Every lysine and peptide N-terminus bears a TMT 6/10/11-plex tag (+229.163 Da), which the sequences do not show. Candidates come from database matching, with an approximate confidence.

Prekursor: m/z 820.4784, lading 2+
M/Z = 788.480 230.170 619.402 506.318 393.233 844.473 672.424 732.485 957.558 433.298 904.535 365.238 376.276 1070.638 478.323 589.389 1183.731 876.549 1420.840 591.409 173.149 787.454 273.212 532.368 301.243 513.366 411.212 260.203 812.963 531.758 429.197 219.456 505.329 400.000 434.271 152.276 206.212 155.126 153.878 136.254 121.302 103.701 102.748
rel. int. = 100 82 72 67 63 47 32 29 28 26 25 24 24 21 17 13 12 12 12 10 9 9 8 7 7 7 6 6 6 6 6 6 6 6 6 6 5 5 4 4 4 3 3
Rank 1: YIIIGDM[+15.9949]GVGK
How sure: 99%
Not ruled out: n/a
Calculated mass: 1638.9421 Da
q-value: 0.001
Organism: Canis lupus
Observed mass: 1638.942 Da
Residues whose order the peaks leave open: G5-D6
Peak identities: y(1) +K 376.28, y(2) +G 433.30, y(3) +V 532.37, y(4) +G 589.39, b(1) +Y 393.23, b(2) +I 506.32, b(3) +I 619.40, b(4) +I 732.49, b(6) +GD 904.54, y(5)-CH4SO 672.42, y(6)-CH4SO 787.45, y(7)-CH4SO 844.47, y(8)-CH4SO 957.56, y(9)-CH4SO 1070.64, y(10)-CH4SO 1183.73, a(1) 365.24, a(2) 478.32, a(3) 591.41, precursor-CH4SO^2 788.48, tag ion 230.17

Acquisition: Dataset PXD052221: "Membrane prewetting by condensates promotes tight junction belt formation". In terms of species, the sample is from Canis lupus familiaris. Conditions of this sample: strain: MDCK-II. Proteins were subjected to digestion with trypsin. MS used: Orbitrap Fusion Lumos.